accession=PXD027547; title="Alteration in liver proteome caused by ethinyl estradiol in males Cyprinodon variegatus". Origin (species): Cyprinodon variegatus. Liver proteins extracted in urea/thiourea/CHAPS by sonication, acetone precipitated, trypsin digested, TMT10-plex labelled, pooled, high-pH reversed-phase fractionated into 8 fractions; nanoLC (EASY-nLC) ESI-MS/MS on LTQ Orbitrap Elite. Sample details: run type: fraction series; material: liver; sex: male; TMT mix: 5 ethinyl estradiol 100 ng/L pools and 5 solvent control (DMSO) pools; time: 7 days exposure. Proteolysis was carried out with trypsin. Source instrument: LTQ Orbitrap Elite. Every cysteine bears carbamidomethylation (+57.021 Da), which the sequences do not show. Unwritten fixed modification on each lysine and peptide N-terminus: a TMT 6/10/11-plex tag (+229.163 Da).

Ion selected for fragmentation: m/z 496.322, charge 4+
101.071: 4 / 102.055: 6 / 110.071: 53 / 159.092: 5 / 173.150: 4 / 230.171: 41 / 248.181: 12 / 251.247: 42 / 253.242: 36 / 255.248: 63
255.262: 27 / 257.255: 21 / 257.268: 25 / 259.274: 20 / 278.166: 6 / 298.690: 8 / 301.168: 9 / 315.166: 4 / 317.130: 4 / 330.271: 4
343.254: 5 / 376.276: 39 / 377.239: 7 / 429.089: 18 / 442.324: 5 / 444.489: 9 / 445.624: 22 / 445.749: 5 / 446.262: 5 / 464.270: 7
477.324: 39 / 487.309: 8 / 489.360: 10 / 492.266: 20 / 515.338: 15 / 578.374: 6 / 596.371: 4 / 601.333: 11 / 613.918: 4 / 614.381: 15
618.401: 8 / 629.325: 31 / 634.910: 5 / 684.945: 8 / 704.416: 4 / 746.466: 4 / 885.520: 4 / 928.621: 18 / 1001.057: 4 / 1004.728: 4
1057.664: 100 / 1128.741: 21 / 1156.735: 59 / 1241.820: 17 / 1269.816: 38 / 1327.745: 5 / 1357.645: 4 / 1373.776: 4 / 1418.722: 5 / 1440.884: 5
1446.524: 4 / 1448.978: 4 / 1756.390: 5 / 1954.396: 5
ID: LVEKEVLVHTK
Chance of being right: 99%
Alternative assignments: none
Modifications: only the fixed ones
Formula: C83[13C]12H163N18[15N]3O23
Monoisotopic mass: 1981.2544 Da
Bonds covered: 9 of 10
Protein: H15 domain-containing protein (A0A3Q2DWY9)
Protein's organism: Cyprinodon variegatus
Stretches of unproven order: E3-K4
Fragment annotation:
1057.664,b(5)
1156.735,b(6)
110.071,immonium H
230.171,tag ion
477.324,y(2)
376.276,y(1)
1269.816,b(7)
1128.741,a(6)
928.621,b(4)
1241.820,a(7)
614.381,y(3)
684.945,b(8)++
298.690,y(3)-H2O++
102.055,immonium E
343.254,b(1)
442.324,b(2)
596.371,y(3)-H2O